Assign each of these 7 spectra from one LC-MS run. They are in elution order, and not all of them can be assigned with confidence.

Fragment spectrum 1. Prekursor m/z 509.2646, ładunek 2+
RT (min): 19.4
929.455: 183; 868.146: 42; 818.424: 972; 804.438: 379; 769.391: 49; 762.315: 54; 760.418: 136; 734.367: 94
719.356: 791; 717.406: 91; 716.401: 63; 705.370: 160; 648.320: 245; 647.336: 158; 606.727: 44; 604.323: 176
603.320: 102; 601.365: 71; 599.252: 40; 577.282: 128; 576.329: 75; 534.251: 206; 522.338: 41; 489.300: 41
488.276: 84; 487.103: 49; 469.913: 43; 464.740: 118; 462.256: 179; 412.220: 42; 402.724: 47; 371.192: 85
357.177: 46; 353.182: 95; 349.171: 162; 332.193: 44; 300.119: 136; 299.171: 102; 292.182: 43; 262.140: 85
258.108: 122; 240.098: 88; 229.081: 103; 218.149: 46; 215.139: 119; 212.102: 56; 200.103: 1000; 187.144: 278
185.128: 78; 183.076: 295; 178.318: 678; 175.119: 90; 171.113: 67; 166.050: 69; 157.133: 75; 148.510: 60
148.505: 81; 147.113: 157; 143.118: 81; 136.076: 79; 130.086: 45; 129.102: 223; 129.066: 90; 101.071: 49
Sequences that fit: {"AQVAADLSDK": "very strong, 99%"}
Assignments:
929.455: 183 "y9-NH3"; 868.146: 42 "?"; 818.424: 972 "y8"; 804.438: 379 "?"; 769.391: 49 "?"; 762.315: 54 "?"; 760.418: 136 "?"; 734.367: 94 "?"
719.356: 791 "y7"; 717.406: 91 "?"; 716.401: 63 "?"; 705.370: 160 "?"; 648.320: 245 "y6"; 647.336: 158 "?"; 606.727: 44 "?"; 604.323: 176 "?"
603.320: 102 "?"; 601.365: 71 "?"; 599.252: 40 "?"; 577.282: 128 "y5"; 576.329: 75 "?"; 534.251: 206 "?"; 522.338: 41 "?"; 489.300: 41 "?"
488.276: 84 "?"; 487.103: 49 "?"; 469.913: 43 "?"; 464.740: 118 "y9-H2O++"; 462.256: 179 "y4"; 412.220: 42 "?"; 402.724: 47 "?"; 371.192: 85 "int. AADL"
357.177: 46 "int. VAAD"; 353.182: 95 "b4-NH3"; 349.171: 162 "y3"; 332.193: 44 "?"; 300.119: 136 "?"; 299.171: 102 "b3"; 292.182: 43 "?"; 262.140: 85 "y2"
258.108: 122 "int. AAD"; 240.098: 88 "?"; 229.081: 103 "?"; 218.149: 46 "?"; 215.139: 119 "?"; 212.102: 56 "?"; 200.103: 1000 "b2"; 187.144: 278 "?"
185.128: 78 "?"; 183.076: 295 "b2-NH3"; 178.318: 678 "?"; 175.119: 90 "?"; 171.113: 67 "int. VA"; 166.050: 69 "?"; 157.133: 75 "?"; 148.510: 60 "?"
148.505: 81 "?"; 147.113: 157 "y1"; 143.118: 81 "int. VA-CO"; 136.076: 79 "?"; 130.086: 45 "y1-NH3"; 129.102: 223 "y1-H2O"; 129.066: 90 "?"; 101.071: 49 "immonium Q"

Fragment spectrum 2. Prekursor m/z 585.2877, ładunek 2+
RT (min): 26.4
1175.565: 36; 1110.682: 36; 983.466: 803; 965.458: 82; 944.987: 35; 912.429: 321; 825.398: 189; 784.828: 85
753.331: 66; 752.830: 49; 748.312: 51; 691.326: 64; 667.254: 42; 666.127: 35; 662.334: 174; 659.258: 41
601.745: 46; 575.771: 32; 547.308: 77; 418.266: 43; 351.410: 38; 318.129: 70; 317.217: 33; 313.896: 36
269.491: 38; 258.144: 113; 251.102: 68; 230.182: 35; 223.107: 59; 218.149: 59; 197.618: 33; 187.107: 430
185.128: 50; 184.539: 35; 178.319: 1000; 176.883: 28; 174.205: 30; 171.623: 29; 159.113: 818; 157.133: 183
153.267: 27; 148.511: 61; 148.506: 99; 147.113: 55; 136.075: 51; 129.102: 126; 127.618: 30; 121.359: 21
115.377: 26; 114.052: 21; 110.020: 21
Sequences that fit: {"SVASYDETVAK": "very strong, 99%"}
Assignments:
1175.565: 36 "?"; 1110.682: 36 "?"; 983.466: 803 "y9"; 965.458: 82 "y9-H2O"; 944.987: 35 "?"; 912.429: 321 "y8"; 825.398: 189 "y7"; 784.828: 85 "?"
753.331: 66 "?"; 752.830: 49 "?"; 748.312: 51 "?"; 691.326: 64 "?"; 667.254: 42 "?"; 666.127: 35 "?"; 662.334: 174 "y6"; 659.258: 41 "?"
601.745: 46 "?"; 575.771: 32 "?"; 547.308: 77 "y5"; 418.266: 43 "y4"; 351.410: 38 "?"; 318.129: 70 "?"; 317.217: 33 "y3"; 313.896: 36 "?"
269.491: 38 "?"; 258.144: 113 "b3"; 251.102: 68 "int. SY"; 230.182: 35 "?"; 223.107: 59 "int. SY-CO"; 218.149: 59 "y2"; 197.618: 33 "?"; 187.107: 430 "b2"
185.128: 50 "?"; 184.539: 35 "?"; 178.319: 1000 "?"; 176.883: 28 "?"; 174.205: 30 "?"; 171.623: 29 "?"; 159.113: 818 "a2"; 157.133: 183 "?"
153.267: 27 "?"; 148.511: 61 "?"; 148.506: 99 "?"; 147.113: 55 "y1"; 136.075: 51 "immonium Y"; 129.102: 126 "y1-H2O"; 127.618: 30 "?"; 121.359: 21 "?"
115.377: 26 "?"; 114.052: 21 "?"; 110.020: 21 "?"

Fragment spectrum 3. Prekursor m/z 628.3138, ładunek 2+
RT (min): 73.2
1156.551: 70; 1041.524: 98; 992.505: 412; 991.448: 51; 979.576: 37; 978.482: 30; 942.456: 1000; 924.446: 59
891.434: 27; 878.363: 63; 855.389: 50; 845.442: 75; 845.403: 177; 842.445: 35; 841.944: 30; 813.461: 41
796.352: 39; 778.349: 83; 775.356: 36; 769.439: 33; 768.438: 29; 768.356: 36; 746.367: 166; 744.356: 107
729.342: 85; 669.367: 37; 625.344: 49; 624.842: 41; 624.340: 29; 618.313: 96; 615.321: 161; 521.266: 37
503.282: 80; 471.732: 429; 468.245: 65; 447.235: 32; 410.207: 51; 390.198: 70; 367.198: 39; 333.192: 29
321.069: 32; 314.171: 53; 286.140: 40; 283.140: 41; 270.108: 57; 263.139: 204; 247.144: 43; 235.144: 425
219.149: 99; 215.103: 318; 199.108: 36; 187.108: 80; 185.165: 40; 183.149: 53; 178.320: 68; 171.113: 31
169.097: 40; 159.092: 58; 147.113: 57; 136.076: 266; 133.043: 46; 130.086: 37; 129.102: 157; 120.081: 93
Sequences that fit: {"VDVPTEFTGYK": "very strong, 99%"}
Assignments:
1156.551: 70 "y10"; 1041.524: 98 "y9"; 992.505: 412 "?"; 991.448: 51 "?"; 979.576: 37 "?"; 978.482: 30 "?"; 942.456: 1000 "y8"; 924.446: 59 "y8-H2O"
891.434: 27 "?"; 878.363: 63 "?"; 855.389: 50 "?"; 845.442: 75 "?"; 845.403: 177 "y7"; 842.445: 35 "?"; 841.944: 30 "?"; 813.461: 41 "?"
796.352: 39 "?"; 778.349: 83 "?"; 775.356: 36 "?"; 769.439: 33 "?"; 768.438: 29 "?"; 768.356: 36 "?"; 746.367: 166 "?"; 744.356: 107 "y6"
729.342: 85 "?"; 669.367: 37 "?"; 625.344: 49 "?"; 624.842: 41 "?"; 624.340: 29 "?"; 618.313: 96 "?"; 615.321: 161 "?"; 521.266: 37 "y9++"
503.282: 80 "?"; 471.732: 429 "y8++"; 468.245: 65 "y4"; 447.235: 32 "?"; 410.207: 51 "?"; 390.198: 70 "?"; 367.198: 39 "y3"; 333.192: 29 "?"
321.069: 32 "?"; 314.171: 53 "b3"; 286.140: 40 "?"; 283.140: 41 "?"; 270.108: 57 "?"; 263.139: 204 "?"; 247.144: 43 "?"; 235.144: 425 "?"
219.149: 99 "?"; 215.103: 318 "b2"; 199.108: 36 "int. PT"; 187.108: 80 "a2"; 185.165: 40 "?"; 183.149: 53 "?"; 178.320: 68 "?"; 171.113: 31 "int. PT-CO"
169.097: 40 "?"; 159.092: 58 "?"; 147.113: 57 "y1"; 136.076: 266 "immonium Y"; 133.043: 46 "?"; 130.086: 37 "y1-NH3"; 129.102: 157 "y1-H2O"; 120.081: 93 "immonium F"

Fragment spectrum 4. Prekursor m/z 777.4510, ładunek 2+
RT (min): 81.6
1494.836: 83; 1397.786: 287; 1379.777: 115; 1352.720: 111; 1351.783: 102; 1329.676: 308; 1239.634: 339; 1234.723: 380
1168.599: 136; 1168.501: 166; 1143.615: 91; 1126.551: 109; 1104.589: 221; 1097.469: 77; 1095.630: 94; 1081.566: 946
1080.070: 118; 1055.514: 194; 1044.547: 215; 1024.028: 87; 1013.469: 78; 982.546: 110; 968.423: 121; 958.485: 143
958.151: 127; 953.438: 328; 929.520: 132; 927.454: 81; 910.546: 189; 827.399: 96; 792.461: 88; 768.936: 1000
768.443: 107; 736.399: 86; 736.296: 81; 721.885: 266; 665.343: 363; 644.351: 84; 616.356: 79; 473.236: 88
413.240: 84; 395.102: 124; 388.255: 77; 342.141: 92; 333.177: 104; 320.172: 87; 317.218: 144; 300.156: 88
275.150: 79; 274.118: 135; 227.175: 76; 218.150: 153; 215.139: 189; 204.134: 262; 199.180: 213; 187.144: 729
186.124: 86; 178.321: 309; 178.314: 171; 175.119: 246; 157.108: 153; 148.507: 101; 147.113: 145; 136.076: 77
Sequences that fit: {"RYPNLPIQIGGGIR": "strong, 90%"}
Assignments:
1494.836: 83 "?"; 1397.786: 287 "y13"; 1379.777: 115 "b13"; 1352.720: 111 "?"; 1351.783: 102 "a13"; 1329.676: 308 "?"; 1239.634: 339 "?"; 1234.723: 380 "y12"
1168.599: 136 "?"; 1168.501: 166 "?"; 1143.615: 91 "?"; 1126.551: 109 "?"; 1104.589: 221 "?"; 1097.469: 77 "?"; 1095.630: 94 "b9"; 1081.566: 946 "?"
1080.070: 118 "?"; 1055.514: 194 "?"; 1044.547: 215 "?"; 1024.028: 87 "?"; 1013.469: 78 "?"; 982.546: 110 "b8"; 968.423: 121 "?"; 958.485: 143 "?"
958.151: 127 "?"; 953.438: 328 "?"; 929.520: 132 "?"; 927.454: 81 "?"; 910.546: 189 "y9"; 827.399: 96 "?"; 792.461: 88 "?"; 768.936: 1000 "prec-NH3++"
768.443: 107 "prec-H2O++"; 736.399: 86 "?"; 736.296: 81 "?"; 721.885: 266 "?"; 665.343: 363 "?"; 644.351: 84 "b5"; 616.356: 79 "a5"; 473.236: 88 "?"
413.240: 84 "?"; 395.102: 124 "?"; 388.255: 77 "?"; 342.141: 92 "?"; 333.177: 104 "?"; 320.172: 87 "b2"; 317.218: 144 "?"; 300.156: 88 "?"
275.150: 79 "?"; 274.118: 135 "?"; 227.175: 76 "?"; 218.150: 153 "?"; 215.139: 189 "?"; 204.134: 262 "?"; 199.180: 213 "?"; 187.144: 729 "?"
186.124: 86 "?"; 178.321: 309 "?"; 178.314: 171 "?"; 175.119: 246 "y1"; 157.108: 153 "y1-H2O"; 148.507: 101 "?"; 147.113: 145 "?"; 136.076: 77 "immonium Y"

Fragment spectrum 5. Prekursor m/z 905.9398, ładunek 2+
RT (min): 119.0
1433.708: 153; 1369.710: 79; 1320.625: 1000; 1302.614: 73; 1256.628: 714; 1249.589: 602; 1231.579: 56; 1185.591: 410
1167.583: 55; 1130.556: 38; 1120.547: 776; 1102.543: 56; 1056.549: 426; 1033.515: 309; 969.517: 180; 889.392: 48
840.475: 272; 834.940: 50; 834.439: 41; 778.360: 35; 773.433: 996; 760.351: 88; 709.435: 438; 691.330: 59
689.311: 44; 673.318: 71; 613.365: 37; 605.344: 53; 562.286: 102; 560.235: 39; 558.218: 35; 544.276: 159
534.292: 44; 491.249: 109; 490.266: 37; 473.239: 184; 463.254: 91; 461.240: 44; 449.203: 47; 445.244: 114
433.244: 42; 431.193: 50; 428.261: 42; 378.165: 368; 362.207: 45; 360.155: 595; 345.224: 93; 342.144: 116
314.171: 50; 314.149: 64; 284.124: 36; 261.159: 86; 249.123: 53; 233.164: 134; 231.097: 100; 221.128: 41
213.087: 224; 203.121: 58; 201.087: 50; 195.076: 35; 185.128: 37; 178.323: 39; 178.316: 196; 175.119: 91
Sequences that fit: {"ETFIAESEMPALM[+15.9949]GLR": "very strong, 99%"}
Assignments:
1433.708: 153 "y13"; 1369.710: 79 "y13-CH4SO"; 1320.625: 1000 "y12"; 1302.614: 73 "y12-H2O"; 1256.628: 714 "y12-CH4SO"; 1249.589: 602 "y11"; 1231.579: 56 "y11-H2O"; 1185.591: 410 "y11-CH4SO"
1167.583: 55 "?"; 1130.556: 38 "?"; 1120.547: 776 "y10"; 1102.543: 56 "y10-H2O"; 1056.549: 426 "y10-CH4SO"; 1033.515: 309 "y9"; 969.517: 180 "y9-CH4SO"; 889.392: 48 "b8-H2O"
840.475: 272 "y8-CH4SO"; 834.940: 50 "?"; 834.439: 41 "?"; 778.360: 35 "b7"; 773.433: 996 "y7"; 760.351: 88 "b7-H2O"; 709.435: 438 "y7-CH4SO"; 691.330: 59 "b6"
689.311: 44 "?"; 673.318: 71 "b6-H2O"; 613.365: 37 "?"; 605.344: 53 "y5"; 562.286: 102 "b5"; 560.235: 39 "?"; 558.218: 35 "?"; 544.276: 159 "b5-H2O"
534.292: 44 "a5"; 491.249: 109 "b4"; 490.266: 37 "?"; 473.239: 184 "b4-H2O"; 463.254: 91 "a4"; 461.240: 44 "int. FIAE"; 449.203: 47 "?"; 445.244: 114 "?"
433.244: 42 "int. TFIA"; 431.193: 50 "?"; 428.261: 42 "y4-CH4SO"; 378.165: 368 "b3"; 362.207: 45 "int. TFI"; 360.155: 595 "b3-H2O"; 345.224: 93 "y3"; 342.144: 116 "?"
314.171: 50 "int. IAE"; 314.149: 64 "?"; 284.124: 36 "?"; 261.159: 86 "int. FI"; 249.123: 53 "int. TF"; 233.164: 134 "int. FI-CO"; 231.097: 100 "b2"; 221.128: 41 "int. TF-CO"
213.087: 224 "b2-H2O"; 203.121: 58 "?"; 201.087: 50 "int. AE"; 195.076: 35 "?"; 185.128: 37 "int. IA"; 178.323: 39 "?"; 178.316: 196 "?"; 175.119: 91 "y1"

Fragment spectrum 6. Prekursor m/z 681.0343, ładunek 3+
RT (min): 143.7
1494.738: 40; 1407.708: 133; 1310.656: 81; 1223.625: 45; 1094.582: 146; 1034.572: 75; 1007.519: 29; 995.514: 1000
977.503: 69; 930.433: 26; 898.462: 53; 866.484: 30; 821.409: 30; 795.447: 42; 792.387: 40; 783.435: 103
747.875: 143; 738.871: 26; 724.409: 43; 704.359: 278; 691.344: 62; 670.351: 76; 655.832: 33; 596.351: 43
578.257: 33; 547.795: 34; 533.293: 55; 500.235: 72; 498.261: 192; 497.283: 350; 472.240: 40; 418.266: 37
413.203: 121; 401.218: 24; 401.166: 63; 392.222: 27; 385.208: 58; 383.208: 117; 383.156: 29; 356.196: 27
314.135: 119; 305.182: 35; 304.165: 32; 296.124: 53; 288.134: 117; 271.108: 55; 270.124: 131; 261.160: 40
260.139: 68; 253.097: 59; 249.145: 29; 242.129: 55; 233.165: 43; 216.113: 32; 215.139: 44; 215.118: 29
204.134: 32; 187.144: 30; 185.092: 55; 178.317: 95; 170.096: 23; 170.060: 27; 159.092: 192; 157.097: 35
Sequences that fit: {"GVFFSLQDLPAAAQVPGPAR": "strong, 90%"}
Assignments:
1494.738: 40 "?"; 1407.708: 133 "?"; 1310.656: 81 "?"; 1223.625: 45 "?"; 1094.582: 146 "?"; 1034.572: 75 "y11"; 1007.519: 29 "b9"; 995.514: 1000 "?"
977.503: 69 "?"; 930.433: 26 "?"; 898.462: 53 "?"; 866.484: 30 "y9"; 821.409: 30 "?"; 795.447: 42 "y8"; 792.387: 40 "?"; 783.435: 103 "?"
747.875: 143 "?"; 738.871: 26 "?"; 724.409: 43 "y7"; 704.359: 278 "?"; 691.344: 62 "?"; 670.351: 76 "?"; 655.832: 33 "?"; 596.351: 43 "y6"
578.257: 33 "?"; 547.795: 34 "?"; 533.293: 55 "?"; 500.235: 72 "?"; 498.261: 192 "?"; 497.283: 350 "y5"; 472.240: 40 "?"; 418.266: 37 "?"
413.203: 121 "?"; 401.218: 24 "?"; 401.166: 63 "?"; 392.222: 27 "?"; 385.208: 58 "?"; 383.208: 117 "y4-NH3"; 383.156: 29 "?"; 356.196: 27 "?"
314.135: 119 "?"; 305.182: 35 "?"; 304.165: 32 "b3"; 296.124: 53 "?"; 288.134: 117 "?"; 271.108: 55 "?"; 270.124: 131 "?"; 261.160: 40 "?"
260.139: 68 "?"; 253.097: 59 "?"; 249.145: 29 "y5++"; 242.129: 55 "?"; 233.165: 43 "?"; 216.113: 32 "?"; 215.139: 44 "?"; 215.118: 29 "?"
204.134: 32 "?"; 187.144: 30 "?"; 185.092: 55 "?"; 178.317: 95 "?"; 170.096: 23 "?"; 170.060: 27 "?"; 159.092: 192 "?"; 157.097: 35 "b2"
Probably co-isolated: WTLFSPSEVPDLHDLTGK (3+), giving 204.134 (y2); 288.134 (b2); 305.182 (y3); 401.218 (b3); 418.266 (y4); 533.293 (y5); 670.351 (y6); 783.435 (y7); 898.462 (y8); 995.514 (y9); 1094.582 (y10); 1223.625 (y11); 1310.656 (y12); 1407.708 (y13); 1494.738 (y14)

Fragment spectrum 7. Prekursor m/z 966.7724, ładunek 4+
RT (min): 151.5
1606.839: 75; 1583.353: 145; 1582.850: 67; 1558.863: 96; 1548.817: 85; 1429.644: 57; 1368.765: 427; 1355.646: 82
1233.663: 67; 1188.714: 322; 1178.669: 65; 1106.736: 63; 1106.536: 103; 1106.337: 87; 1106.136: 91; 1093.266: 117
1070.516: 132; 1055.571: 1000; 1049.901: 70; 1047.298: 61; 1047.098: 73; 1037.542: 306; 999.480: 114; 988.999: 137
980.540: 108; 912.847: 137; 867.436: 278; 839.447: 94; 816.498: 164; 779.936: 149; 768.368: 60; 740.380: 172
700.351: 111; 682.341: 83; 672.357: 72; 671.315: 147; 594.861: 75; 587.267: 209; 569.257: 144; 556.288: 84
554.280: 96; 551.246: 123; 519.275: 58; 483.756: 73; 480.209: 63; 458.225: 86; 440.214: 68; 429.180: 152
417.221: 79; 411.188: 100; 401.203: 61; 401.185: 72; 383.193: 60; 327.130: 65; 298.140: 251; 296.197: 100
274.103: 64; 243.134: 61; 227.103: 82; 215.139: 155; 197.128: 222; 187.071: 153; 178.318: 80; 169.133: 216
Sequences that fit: {"EIGESALPEAMPWDTIRPAIKPASDPFKPFLAQLK": "weak, 60%"}
Assignments:
1606.839: 75 "?"; 1583.353: 145 "y28++ isotope"; 1582.850: 67 "y28++"; 1558.863: 96 "y14"; 1548.817: 85 "?"; 1429.644: 57 "?"; 1368.765: 427 "y24++"; 1355.646: 82 "?"
1233.663: 67 "?"; 1188.714: 322 "y10"; 1178.669: 65 "?"; 1106.736: 63 "?"; 1106.536: 103 "?"; 1106.337: 87 "?"; 1106.136: 91 "?"; 1093.266: 117 "y29+++"
1070.516: 132 "?"; 1055.571: 1000 "y28+++"; 1049.901: 70 "?"; 1047.298: 61 "?"; 1047.098: 73 "?"; 1037.542: 306 "?"; 999.480: 114 "?"; 988.999: 137 "?"
980.540: 108 "?"; 912.847: 137 "y24+++"; 867.436: 278 "?"; 839.447: 94 "?"; 816.498: 164 "y7"; 779.936: 149 "y14++"; 768.368: 60 "?"; 740.380: 172 "?"
700.351: 111 "b7"; 682.341: 83 "b7-H2O"; 672.357: 72 "a7"; 671.315: 147 "?"; 594.861: 75 "y10++"; 587.267: 209 "b6"; 569.257: 144 "b6-H2O"; 556.288: 84 "?"
554.280: 96 "?"; 551.246: 123 "?"; 519.275: 58 "?"; 483.756: 73 "?"; 480.209: 63 "?"; 458.225: 86 "?"; 440.214: 68 "?"; 429.180: 152 "int. PEAM"
417.221: 79 "?"; 411.188: 100 "b4-H2O"; 401.203: 61 "int. ESAL"; 401.185: 72 "?"; 383.193: 60 "?"; 327.130: 65 "?"; 298.140: 251 "int. PEA"; 296.197: 100 "?"
274.103: 64 "int. GES"; 243.134: 61 "b2"; 227.103: 82 "int. PE"; 215.139: 155 "a2"; 197.128: 222 "?"; 187.071: 153 "int. GE"; 178.318: 80 "?"; 169.133: 216 "?"

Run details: Sample details: organism: Homo sapiens; method: Orbitrap Fusion Lumos, trypsin digest, EThcD. Proteins were digested with trypsin. Spectra were acquired by HCD fragmentation.